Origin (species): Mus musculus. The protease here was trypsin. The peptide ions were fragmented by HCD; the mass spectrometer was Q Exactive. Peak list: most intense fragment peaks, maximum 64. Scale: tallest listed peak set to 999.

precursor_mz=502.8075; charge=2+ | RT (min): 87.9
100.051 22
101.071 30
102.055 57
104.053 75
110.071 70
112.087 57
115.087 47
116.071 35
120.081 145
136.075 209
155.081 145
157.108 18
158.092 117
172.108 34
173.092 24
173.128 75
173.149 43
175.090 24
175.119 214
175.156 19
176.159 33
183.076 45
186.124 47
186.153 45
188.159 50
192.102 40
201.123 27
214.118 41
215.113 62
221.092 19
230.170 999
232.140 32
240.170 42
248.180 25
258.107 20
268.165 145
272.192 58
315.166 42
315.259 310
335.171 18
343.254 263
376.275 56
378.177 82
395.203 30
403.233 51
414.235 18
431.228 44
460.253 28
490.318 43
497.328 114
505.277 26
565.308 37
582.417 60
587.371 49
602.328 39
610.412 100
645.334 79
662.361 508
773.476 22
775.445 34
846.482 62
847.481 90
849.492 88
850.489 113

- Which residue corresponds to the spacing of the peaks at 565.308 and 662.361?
  A difference of 97.053 is observed; it matches proline (P), residue mass 97.053.

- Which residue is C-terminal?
  R, that is, arginine.

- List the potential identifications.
  [TMT6plex]-IPGIYGR
Certainty: 0.99
Runners-up: none

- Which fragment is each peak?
  112.09	imm(R-NH3)
136.08	imm(Y)
157.11	y1-H2O
158.09	y1-NH3
175.12	y1
215.11	y2-NH3
230.17	cleaved tag
232.14	y2
268.17	internal PGI
315.26	a1
343.25	b1
378.18	y3-NH3
395.20	y3
431.23	internal PGIY
497.33	b3
565.31	y5
582.42	a4
610.41	b4
645.33	y6-NH3
662.36	y6
773.48	b5

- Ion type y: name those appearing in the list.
  y1, y2, y3, y5 and y6.

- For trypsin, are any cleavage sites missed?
  The peptide contains none.

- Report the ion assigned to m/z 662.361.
  mz=662.361; ion=y6; description=the last 6 residues (PGIYGR), charge 1+